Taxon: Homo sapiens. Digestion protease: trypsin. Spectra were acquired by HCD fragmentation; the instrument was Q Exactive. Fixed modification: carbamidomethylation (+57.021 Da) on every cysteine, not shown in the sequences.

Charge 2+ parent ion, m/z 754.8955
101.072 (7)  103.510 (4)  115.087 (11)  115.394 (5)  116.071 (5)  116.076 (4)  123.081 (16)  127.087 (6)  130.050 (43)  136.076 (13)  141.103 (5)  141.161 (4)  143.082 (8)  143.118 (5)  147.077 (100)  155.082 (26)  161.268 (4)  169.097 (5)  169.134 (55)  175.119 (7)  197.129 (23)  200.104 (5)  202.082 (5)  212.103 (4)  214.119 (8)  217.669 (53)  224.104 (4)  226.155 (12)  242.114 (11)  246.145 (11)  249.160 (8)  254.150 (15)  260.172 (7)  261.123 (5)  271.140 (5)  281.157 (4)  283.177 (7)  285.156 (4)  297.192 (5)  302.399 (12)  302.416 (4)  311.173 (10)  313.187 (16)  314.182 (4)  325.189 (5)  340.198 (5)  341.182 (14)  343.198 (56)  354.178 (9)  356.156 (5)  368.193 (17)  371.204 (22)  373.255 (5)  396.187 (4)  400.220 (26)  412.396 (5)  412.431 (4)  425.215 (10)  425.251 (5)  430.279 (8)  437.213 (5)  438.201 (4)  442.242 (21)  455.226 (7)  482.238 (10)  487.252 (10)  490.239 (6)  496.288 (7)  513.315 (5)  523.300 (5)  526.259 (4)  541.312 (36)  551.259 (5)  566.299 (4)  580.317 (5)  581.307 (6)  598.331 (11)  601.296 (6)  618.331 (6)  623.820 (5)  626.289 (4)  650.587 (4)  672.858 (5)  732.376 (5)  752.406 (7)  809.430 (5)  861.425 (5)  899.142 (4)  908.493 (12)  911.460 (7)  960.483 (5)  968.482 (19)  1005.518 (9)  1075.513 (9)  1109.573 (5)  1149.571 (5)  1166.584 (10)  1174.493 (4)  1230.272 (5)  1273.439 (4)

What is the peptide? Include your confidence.
1. K[GG]QAVGPGGVNSGPVQ | 0.99

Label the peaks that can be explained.
  101.072 Imm-Q
  127.087 int(GP-CO)
  130.050 y1-NH3+
  147.077 y1+
  155.082 int(GP)
  169.134 int(PV-CO)
  197.129 int(PV)
  200.104 int(QA)
  202.082 int(NS)
  212.103 int(GPG)
  214.119 int(VN)
  224.104 int(SGP-H2O)
  242.114 int(SGP)
  246.145 y2+
  254.150 int(VGP)
  271.140 int(GVN)
  311.173 int(VGPG)
  325.189 y3-H2O+
  341.182 int(SGPV)
  343.198 y3+
  354.178 b2-NH3+
  356.156 int(NSGP)
  368.193 b7-NH3++
  371.204 b2+
  400.220 y4+
  425.215 b3-NH3+
  442.242 b3+
  487.252 y5+
  513.315 a4+
  523.300 b4-H2O+
  541.312 b4+
  580.317 b5-H2O+
  581.307 b5-NH3+
  598.331 b5+
  601.296 y6+
  623.820 b13-NH3++
  672.858 b14-H2O++
  752.406 b7+
  809.430 b8+
  908.493 b9+
  911.460 y10+
  968.482 y11+
  1005.518 b10-NH3+
  1109.573 b11+
  1149.571 b12-NH3+
  1166.584 b12+

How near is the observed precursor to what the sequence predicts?
The expected m/z is 754.8944, making the error +1.4 ppm.